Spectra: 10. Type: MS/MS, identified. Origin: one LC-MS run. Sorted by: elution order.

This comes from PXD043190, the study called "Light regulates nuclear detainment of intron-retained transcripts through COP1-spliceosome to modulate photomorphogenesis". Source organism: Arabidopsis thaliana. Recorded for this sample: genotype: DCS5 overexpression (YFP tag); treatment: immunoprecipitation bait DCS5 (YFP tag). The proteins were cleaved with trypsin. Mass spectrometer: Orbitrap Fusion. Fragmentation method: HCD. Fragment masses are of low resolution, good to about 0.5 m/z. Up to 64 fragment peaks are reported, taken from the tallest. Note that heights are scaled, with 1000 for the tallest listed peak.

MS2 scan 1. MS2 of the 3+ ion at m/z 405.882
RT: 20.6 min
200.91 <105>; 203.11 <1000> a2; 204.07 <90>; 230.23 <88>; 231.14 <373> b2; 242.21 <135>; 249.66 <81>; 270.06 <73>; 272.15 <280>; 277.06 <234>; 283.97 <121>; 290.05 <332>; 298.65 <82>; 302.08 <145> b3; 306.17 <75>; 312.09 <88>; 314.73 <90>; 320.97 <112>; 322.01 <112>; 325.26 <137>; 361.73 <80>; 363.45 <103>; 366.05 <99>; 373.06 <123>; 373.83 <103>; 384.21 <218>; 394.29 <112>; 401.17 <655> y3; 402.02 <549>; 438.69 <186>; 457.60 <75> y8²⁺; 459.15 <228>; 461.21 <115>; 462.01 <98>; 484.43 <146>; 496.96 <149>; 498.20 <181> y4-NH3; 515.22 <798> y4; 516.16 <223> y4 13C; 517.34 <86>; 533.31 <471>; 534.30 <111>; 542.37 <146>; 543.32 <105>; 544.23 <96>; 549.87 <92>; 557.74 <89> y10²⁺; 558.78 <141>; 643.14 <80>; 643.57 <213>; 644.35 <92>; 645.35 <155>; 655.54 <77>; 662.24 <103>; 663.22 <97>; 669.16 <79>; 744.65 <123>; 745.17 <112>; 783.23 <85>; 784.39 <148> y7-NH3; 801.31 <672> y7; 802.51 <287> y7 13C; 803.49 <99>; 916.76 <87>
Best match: TEAIGTKNPER
Match confidence: 99%

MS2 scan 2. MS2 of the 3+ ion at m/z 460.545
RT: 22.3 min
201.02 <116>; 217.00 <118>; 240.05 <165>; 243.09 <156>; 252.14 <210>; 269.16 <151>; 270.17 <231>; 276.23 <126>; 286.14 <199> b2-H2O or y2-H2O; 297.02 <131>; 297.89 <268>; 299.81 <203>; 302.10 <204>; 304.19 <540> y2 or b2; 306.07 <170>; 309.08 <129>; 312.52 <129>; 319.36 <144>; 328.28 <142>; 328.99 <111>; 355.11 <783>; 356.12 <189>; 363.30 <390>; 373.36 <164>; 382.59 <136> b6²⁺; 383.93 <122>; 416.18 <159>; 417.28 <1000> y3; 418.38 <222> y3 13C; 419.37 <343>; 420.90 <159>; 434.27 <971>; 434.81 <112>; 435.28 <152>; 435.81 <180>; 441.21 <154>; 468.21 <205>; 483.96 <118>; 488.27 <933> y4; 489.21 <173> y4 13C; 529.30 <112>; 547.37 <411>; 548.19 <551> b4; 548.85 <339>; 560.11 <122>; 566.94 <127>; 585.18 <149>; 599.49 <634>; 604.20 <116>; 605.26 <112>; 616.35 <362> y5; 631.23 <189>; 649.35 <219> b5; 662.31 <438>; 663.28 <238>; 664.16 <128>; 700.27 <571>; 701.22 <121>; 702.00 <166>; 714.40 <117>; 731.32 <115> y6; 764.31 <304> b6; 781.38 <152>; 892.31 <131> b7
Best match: RM(+15.99)DETDQAIER
Match confidence: 99%

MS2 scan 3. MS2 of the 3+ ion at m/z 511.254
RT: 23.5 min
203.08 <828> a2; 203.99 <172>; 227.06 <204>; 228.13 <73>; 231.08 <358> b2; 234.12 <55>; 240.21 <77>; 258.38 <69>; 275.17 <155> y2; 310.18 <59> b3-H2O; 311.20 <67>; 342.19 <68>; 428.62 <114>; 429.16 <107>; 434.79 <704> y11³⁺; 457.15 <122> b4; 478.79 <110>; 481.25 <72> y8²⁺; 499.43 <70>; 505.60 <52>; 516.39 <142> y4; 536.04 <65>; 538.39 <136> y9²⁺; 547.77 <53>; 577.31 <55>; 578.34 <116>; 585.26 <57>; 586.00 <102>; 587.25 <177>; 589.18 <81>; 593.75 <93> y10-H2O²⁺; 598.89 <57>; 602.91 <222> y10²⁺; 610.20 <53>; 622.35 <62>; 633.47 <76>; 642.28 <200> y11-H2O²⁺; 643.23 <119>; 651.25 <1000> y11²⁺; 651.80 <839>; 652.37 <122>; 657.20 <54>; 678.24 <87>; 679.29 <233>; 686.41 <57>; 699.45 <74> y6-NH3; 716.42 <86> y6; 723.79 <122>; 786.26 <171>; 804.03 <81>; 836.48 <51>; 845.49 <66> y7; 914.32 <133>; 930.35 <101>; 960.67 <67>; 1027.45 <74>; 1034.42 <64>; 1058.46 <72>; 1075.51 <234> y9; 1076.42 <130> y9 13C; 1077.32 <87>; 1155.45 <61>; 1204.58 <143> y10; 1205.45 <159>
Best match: TEPEDDEAEKLKK
Match confidence: 99%

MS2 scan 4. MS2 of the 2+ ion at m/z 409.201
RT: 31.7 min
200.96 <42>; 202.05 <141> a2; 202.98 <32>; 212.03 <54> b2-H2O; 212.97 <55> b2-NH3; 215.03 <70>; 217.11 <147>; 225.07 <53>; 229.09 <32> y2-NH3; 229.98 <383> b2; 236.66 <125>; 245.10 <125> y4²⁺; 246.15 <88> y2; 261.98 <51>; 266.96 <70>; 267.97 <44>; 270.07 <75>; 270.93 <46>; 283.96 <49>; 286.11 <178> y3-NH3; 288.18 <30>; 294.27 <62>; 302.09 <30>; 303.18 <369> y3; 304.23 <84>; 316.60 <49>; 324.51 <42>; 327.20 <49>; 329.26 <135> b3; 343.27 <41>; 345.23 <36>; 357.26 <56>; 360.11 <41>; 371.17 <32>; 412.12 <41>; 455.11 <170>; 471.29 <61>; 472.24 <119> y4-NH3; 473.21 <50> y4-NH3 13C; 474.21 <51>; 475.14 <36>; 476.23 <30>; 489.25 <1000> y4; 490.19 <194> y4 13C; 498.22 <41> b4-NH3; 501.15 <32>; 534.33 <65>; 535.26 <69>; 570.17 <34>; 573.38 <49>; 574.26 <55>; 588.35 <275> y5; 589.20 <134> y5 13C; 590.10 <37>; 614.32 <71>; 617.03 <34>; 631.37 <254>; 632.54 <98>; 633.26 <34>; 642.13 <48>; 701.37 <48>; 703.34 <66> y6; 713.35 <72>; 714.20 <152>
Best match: NDVWGAR
Match confidence: 99%

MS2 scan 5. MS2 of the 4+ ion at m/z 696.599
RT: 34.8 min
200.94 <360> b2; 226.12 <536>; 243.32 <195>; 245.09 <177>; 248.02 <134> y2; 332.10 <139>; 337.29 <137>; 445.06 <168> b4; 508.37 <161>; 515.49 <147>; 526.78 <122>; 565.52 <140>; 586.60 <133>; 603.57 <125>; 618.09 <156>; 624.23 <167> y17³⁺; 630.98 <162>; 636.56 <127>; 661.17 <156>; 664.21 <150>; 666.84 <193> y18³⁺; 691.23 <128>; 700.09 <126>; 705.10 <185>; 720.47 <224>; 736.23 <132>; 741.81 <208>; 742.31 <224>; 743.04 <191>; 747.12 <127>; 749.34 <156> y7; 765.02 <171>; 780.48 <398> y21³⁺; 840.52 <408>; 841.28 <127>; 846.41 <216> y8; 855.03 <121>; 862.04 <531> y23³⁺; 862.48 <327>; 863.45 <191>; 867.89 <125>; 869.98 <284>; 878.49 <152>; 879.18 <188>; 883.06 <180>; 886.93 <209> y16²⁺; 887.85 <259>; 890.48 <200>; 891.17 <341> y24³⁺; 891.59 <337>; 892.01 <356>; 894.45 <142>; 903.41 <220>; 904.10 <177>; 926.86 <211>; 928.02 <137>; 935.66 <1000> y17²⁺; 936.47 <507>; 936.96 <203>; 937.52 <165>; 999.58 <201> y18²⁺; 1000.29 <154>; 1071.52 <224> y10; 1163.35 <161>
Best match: LSDEVQNKPPEQVTM(+15.99)PKPGTDVETK
Match confidence: 99%

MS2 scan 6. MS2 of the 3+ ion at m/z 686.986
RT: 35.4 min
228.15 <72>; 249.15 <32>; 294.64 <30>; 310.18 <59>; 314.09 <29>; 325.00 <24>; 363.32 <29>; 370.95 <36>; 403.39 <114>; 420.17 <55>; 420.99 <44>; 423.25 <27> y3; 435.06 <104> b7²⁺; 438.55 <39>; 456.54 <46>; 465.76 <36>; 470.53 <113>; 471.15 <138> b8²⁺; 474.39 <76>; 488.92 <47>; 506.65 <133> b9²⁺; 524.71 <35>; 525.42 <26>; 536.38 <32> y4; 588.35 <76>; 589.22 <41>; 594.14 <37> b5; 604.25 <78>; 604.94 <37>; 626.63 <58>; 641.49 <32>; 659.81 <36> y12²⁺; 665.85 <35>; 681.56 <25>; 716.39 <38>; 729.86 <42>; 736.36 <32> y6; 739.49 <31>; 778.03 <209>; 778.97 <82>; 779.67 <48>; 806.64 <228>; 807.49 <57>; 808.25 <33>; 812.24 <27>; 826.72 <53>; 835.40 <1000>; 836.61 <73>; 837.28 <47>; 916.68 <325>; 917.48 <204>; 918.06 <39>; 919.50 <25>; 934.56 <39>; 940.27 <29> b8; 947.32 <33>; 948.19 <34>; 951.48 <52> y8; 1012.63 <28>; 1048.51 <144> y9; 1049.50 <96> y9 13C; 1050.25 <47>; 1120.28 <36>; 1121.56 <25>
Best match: GHDM(+15.99)HM(+15.99)QAAPSQAELLYK
Match confidence: 98%

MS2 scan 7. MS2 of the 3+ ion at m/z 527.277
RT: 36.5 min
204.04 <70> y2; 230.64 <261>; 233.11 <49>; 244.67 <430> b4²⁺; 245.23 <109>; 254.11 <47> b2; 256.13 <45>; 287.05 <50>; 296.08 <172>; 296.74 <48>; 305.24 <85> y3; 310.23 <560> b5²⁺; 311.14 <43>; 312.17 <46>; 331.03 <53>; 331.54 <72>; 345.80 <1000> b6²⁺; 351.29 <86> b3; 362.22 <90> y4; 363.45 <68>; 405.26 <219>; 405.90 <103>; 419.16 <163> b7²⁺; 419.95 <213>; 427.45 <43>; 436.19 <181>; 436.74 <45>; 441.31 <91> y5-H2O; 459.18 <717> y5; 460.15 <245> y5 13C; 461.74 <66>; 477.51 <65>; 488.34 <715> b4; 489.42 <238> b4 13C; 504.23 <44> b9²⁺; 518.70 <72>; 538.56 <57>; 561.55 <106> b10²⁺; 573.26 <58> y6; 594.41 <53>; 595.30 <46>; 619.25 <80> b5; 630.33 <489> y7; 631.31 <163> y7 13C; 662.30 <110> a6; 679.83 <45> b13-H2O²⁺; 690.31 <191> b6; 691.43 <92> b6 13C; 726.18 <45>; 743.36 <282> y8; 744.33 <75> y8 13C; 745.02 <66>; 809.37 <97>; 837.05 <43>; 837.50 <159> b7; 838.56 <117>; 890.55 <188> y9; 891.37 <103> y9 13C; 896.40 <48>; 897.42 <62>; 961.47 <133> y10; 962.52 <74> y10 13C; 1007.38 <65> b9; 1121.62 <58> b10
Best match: RPPHMAFLGNPGTGK
Match confidence: 99%

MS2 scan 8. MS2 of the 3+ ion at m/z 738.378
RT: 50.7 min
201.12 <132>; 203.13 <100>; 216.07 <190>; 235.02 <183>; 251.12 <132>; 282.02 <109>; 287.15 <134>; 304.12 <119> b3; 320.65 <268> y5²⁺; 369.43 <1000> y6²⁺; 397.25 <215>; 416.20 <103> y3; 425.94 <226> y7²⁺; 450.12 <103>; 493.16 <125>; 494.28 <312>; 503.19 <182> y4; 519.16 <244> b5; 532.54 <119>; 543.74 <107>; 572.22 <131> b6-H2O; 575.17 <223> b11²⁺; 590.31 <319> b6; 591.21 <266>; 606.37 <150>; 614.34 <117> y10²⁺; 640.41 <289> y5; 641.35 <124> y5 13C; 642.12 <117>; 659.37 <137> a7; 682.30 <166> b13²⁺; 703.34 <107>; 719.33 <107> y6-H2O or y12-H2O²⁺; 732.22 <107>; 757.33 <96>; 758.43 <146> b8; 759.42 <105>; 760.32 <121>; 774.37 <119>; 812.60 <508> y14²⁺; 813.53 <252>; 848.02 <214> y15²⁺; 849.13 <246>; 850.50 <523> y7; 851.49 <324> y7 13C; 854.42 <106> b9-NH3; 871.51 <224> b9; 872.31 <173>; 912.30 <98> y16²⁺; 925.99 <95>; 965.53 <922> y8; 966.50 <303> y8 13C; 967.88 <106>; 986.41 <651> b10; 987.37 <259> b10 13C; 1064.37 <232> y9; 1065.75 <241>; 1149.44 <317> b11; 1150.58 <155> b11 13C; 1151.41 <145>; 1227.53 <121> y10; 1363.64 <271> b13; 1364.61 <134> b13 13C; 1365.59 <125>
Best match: STDSKAPALDYVDIPHSQIR
Match confidence: 99%

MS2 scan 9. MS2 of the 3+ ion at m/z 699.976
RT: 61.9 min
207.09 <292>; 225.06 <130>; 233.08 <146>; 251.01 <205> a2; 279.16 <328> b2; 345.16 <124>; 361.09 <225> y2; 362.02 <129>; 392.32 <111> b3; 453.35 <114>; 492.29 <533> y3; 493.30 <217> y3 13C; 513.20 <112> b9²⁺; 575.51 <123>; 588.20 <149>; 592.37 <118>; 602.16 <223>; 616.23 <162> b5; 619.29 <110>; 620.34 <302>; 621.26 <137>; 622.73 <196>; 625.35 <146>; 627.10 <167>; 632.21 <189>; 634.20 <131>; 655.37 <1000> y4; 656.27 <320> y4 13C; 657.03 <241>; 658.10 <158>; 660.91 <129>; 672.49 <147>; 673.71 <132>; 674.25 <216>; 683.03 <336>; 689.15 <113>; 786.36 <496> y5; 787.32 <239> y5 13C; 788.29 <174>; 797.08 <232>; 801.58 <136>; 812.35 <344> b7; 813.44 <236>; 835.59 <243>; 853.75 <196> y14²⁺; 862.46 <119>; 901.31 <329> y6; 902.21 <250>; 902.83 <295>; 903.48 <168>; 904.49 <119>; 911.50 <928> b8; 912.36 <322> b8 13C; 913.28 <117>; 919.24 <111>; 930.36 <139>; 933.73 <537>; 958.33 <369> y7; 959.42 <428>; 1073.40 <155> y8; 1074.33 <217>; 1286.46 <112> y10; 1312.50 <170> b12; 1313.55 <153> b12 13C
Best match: YDISHPVVNDGDMYMWR
Match confidence: 99%

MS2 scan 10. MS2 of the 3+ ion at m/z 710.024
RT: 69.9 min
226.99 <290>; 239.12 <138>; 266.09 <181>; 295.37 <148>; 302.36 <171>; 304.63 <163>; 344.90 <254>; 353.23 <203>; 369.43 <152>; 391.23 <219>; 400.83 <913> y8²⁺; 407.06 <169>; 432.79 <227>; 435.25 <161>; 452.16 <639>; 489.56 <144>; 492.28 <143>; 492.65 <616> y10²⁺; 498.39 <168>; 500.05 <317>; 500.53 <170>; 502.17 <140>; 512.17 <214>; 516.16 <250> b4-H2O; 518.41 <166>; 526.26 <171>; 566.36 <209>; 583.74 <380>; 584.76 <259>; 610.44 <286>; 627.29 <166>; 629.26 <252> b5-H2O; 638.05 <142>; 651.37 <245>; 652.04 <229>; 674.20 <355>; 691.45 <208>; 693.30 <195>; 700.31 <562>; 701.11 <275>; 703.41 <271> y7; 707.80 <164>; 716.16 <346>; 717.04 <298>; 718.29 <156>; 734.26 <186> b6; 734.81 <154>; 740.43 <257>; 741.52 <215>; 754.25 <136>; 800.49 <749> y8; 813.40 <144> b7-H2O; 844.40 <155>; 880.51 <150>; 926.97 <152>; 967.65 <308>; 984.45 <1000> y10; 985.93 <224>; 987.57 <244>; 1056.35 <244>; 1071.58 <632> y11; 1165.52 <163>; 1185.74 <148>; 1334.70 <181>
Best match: (+42.01)-M(+15.99)ENTLSPLLSPSPASEVAAR
Match confidence: 90%